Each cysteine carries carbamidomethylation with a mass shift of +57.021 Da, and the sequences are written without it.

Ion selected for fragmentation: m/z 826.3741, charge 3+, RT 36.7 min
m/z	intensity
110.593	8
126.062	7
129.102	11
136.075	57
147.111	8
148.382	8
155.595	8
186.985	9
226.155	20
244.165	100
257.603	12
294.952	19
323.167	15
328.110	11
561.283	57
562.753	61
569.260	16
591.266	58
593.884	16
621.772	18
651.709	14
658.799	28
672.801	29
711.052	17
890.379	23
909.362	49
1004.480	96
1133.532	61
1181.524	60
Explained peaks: y1 +K at 147.111 | y2 +P at 244.165 | y5 +TTD at 561.283 | y9 at 1004.480 | y10 +E at 1133.532 | b2 +KP at 226.155 | b10^2+ at 562.753 | b11 +G at 1181.524 | b11^2+ at 591.266 | b12^2+ +Y at 672.801 | y1-H2O at 129.102 | b6-NH3^2+ at 323.167 | Y immonium at 136.075
Possible peptides:
#1 KPLHADMDTN[Deamidated]GYETDNLTTDPK | 0.90
Modifications: deamidation on N10; Chemical formula: C104H161N27O41S; Theoretical neutral mass: 2476.1064 Da; Precursor mass error: -2.4 ppm; Share of listed intensity explained: 71%; Bond coverage: 8 of 21; Protein match: Mesoderm induction early response protein 1 (MIER1, Q8N108); Protein positions: 435-456; Observed mass: 2476.100 Da

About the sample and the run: The sample analysed here came from Homo sapiens. Proteolysis: trypsin. The experiment used HCD for fragmentation.